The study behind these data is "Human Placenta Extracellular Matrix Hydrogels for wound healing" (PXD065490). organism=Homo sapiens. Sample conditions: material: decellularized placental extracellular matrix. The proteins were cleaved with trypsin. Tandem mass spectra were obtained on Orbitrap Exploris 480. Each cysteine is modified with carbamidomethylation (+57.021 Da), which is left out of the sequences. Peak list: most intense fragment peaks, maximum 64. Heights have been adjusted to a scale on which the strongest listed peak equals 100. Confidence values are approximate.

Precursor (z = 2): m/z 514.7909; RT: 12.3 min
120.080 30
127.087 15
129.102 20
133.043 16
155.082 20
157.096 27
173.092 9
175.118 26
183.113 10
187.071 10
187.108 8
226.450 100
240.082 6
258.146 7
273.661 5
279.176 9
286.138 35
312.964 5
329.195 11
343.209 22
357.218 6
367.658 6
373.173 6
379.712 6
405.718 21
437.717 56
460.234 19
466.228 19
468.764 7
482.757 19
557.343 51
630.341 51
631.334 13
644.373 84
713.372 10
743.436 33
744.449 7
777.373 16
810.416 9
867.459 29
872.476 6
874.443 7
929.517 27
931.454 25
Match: VGEVSPTALR
Match probability: 0.99
Modifications: none; Formula: C44H77N13O15; Calculated monoisotopic mass: 1027.5662 Da; Mass error: +1.0 ppm; Share of listed intensity explained: 36%; Backbone bonds with an ion: 6 of 9; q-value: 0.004; Source protein: Solute carrier family 2, facilitated glucose transporter member 1 (SLC2A1, P11166); Species: Homo sapiens; Neutral mass: 1027.567 Da
Peak identities:
120.080 30 unassigned
127.087 15 unassigned
129.102 20 a2+
133.043 16 unassigned
155.082 20 unassigned
157.096 27 b2+
173.092 9 unassigned
175.118 26 y1+
183.113 10 unassigned
187.071 10 unassigned
187.108 8 unassigned
226.450 100 unassigned
240.082 6 unassigned
258.146 7 a3+
273.661 5 unassigned
279.176 9 y5++
286.138 35 b3+
312.964 5 unassigned
329.195 11 unassigned
343.209 22 unassigned
357.218 6 unassigned
367.658 6 unassigned
373.173 6 internal GEVS
379.712 6 unassigned
405.718 21 unassigned
437.717 56 unassigned
460.234 19 unassigned
466.228 19 unassigned
468.764 7 unassigned
482.757 19 unassigned
557.343 51 y5+
630.341 51 unassigned
631.334 13 unassigned
644.373 84 y6+
713.372 10 unassigned
743.436 33 y7+
744.449 7 unassigned
777.373 16 unassigned
810.416 9 unassigned
867.459 29 unassigned
872.476 6 y8+
874.443 7 unassigned
929.517 27 y9+
931.454 25 unassigned